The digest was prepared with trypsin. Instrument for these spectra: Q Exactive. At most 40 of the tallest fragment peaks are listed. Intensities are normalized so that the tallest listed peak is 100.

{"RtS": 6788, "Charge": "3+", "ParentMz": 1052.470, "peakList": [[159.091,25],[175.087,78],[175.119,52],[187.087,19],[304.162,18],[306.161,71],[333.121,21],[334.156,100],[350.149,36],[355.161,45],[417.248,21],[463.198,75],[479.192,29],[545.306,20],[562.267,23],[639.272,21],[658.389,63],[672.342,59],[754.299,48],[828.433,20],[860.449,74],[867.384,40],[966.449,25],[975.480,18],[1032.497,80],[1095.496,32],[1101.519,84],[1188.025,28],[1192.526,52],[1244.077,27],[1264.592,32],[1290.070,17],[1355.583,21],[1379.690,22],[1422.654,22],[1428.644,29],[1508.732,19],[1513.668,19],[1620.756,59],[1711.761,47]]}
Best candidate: FWEVISDEHGIDP[+15.9949]TGTYC[+57.0215]GDSDLQLER, very low, 35%; FWEVISDEH[+15.9949]GIDPTGTYC[+57.0215]GDSDLQLER, very low, 20%
Positional isomers that this scan does not fully resolve.
Observed mass: 3154.388 Da
Marked peaks for the leading candidate:
159.09	imm W
175.12	y1
304.16	y2
306.16	a2
334.16	b2
417.25	y3
463.20	b3
545.31	y4
562.27	b4
658.39	y5
860.45	y7
975.48	y8
1032.50	y9
1192.53	y10
1355.58	y11
1428.64	b12
1513.67	y13